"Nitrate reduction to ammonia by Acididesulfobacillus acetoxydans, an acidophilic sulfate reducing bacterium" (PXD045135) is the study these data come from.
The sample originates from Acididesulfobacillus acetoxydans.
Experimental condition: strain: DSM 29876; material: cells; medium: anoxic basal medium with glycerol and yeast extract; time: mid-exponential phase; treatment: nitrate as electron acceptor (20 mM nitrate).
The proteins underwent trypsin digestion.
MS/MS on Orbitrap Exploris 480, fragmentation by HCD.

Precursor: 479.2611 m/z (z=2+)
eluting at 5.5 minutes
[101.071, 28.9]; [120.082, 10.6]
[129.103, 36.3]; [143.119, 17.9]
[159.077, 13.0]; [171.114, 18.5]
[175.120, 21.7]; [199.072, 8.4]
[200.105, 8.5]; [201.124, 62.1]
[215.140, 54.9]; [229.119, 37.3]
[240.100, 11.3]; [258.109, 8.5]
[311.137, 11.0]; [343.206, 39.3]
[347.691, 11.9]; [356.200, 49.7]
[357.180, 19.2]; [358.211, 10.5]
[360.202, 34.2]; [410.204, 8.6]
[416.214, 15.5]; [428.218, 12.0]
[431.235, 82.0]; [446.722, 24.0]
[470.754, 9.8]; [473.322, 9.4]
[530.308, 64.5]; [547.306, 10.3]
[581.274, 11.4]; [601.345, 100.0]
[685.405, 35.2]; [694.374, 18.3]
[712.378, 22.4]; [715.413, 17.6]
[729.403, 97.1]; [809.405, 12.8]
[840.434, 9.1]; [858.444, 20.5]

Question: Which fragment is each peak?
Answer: y6 at 601.35; y7 at 729.40; y4 at 431.24; y5 at 530.31; a2 at 201.12; b2 at 229.12; y3 at 360.20; imm Q at 101.07; y7-NH3 at 712.38; y1 at 175.12; y8 at 858.44; b3 at 357.18; internal-AV at 171.11; internal-AV-CO at 143.12; b4 at 428.22; internal-EQ-H2O at 240.10; parent-NH3 2+ at 470.75; y8-H2O at 840.43; b4-H2O at 410.20; internal-QA at 200.11; internal-EQ at 258.11

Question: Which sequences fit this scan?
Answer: VEQAVAGQR
Confidence: 99%

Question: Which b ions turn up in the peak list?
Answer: b2, b3 and b4.

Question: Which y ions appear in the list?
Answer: y1, y3, y4, y5, y6, y7 and y8.

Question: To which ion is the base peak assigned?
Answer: The peak at m/z 601.345 belongs to y6, i.e. the last 6 residues (AVAGQR), charge 1+.

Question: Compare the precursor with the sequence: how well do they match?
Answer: Theory gives m/z 479.2592; the error is then +3.9 ppm.